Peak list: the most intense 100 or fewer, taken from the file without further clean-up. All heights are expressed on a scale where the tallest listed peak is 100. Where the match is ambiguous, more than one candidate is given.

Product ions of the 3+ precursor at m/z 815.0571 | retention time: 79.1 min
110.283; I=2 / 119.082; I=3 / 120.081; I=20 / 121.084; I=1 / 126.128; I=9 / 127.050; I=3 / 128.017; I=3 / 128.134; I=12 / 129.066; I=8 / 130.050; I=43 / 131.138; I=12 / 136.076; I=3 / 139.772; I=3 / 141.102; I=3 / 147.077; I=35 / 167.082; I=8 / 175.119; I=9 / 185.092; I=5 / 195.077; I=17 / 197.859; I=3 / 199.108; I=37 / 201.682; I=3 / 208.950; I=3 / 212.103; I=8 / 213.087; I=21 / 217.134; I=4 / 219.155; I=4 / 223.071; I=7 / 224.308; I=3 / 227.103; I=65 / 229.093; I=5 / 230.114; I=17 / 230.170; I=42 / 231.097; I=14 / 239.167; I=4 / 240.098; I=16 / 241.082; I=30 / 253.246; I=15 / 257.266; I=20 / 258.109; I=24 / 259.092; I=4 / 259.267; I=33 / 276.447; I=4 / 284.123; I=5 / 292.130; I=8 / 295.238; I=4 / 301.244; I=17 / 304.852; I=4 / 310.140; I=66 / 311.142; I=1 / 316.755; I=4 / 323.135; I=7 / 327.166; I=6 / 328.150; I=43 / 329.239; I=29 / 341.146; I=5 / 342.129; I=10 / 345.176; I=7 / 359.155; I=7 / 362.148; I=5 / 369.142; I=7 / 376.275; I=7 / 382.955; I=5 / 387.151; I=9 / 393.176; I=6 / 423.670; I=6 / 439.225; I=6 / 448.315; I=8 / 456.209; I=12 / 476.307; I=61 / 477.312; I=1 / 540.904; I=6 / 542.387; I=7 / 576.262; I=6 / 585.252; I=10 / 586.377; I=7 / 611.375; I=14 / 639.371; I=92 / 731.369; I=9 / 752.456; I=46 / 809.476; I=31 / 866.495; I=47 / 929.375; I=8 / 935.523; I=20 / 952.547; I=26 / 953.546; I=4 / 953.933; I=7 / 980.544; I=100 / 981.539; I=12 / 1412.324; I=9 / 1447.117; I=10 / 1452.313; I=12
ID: [TMT6plex]-VFYLGGNPETEFPETQEEQ
Confidence: strong
Mods: a TMT 6/10/11-plex tag on the N-terminus
Chemical formula: C107[13C]4H160N23[15N]O38
Backbone bonds with an ion: 8 of 18
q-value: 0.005
Observed mass: 2442.149 Da
Residues whose order the peaks leave open: P8-E18
Peak identities:
| m/z | ion |
|---|---|
| 120.081 | imm F |
| 121.084 | imm F 13C |
| 126.128 | tag reporter |
| 128.134 | tag reporter |
| 129.066 | y1-H2O+ |
| 131.138 | tag reporter |
| 136.076 | imm Y |
| 147.077 | y1+ |
| 199.108 | int PE-CO |
| 212.103 | int NP |
| 213.087 | int ET-H2O |
| 227.103 | int PE |
| 229.093 | int GGN |
| 230.114 | int TQ |
| 230.170 | cleaved tag |
| 231.097 | int ET |
| 258.109 | y2-H2O+ |
| 259.092 | y2-NH3+ |
| 301.244 | a1+ |
| 310.140 | int PET-H2O |
| 311.142 | int FY |
| 323.135 | int NPE-H2O |
| 328.150 | int PET |
| 329.239 | b1+ |
| 341.146 | int NPE |
| 359.155 | int ETQ |
| 387.151 | y3-H2O+ |
| 448.315 | a2+ |
| 456.209 | int PETQ |
| 476.307 | b2+ |
| 477.312 | b2+ 13C |
| 585.252 | int PETQE |
| 611.375 | a3+ |
| 639.371 | b3+ |
| 752.456 | b4+ |
| 809.476 | b5+ |
| 866.495 | b6+ |
| 952.547 | a7+ |
| 953.546 | a7+ 13C |
| 980.544 | b7+ |
| 981.539 | b7+ 13C |

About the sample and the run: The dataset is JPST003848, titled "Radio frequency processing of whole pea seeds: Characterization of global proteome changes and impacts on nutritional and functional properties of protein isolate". Sample: Lathyrus oleraceus subsp. oleraceus. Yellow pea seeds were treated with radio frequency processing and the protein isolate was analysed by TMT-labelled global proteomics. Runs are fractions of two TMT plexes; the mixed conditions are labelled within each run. Conditions of this sample: material: seed protein isolate. Protein digestion was performed with trypsin. The peptides were measured on Q Exactive.